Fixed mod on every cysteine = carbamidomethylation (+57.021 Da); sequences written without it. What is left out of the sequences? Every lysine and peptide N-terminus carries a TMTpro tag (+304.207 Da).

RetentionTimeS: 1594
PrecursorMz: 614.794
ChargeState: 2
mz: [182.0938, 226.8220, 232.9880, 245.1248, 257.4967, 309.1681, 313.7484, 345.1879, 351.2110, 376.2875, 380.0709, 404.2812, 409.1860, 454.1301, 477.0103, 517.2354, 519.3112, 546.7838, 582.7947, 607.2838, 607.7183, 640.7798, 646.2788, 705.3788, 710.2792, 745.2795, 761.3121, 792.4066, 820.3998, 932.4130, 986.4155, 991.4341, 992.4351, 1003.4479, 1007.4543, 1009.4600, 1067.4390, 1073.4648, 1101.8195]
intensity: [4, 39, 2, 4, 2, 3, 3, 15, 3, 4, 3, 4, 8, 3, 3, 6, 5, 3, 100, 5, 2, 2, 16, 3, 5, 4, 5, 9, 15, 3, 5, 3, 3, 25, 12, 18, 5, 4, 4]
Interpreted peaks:
409.1860  y3 +M[Oxidation]SR
710.2792  y6 +EGD
404.2812  b1 +V
519.3112  b2 +D
705.3788  b4 +EG
820.3998  b5 +D
245.1248  y2-17
345.1879  y3-64
517.2354  y5-64
646.2788  y6-64
761.3121  y7-64
376.2875  a1
792.4066  a5
582.7947  prec-64^2
Proposed sequence: VDEGDM[Oxidation]SR
Match probability: 0.90
Modifications: oxidation on M6
Calculated monoisotopic mass: 1227.5726 Da
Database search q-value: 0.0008
Order taken from the database: E3-G4, M6-R8

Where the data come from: The proteins underwent trypsin digestion. MS/MS acquired on Orbitrap Fusion Lumos.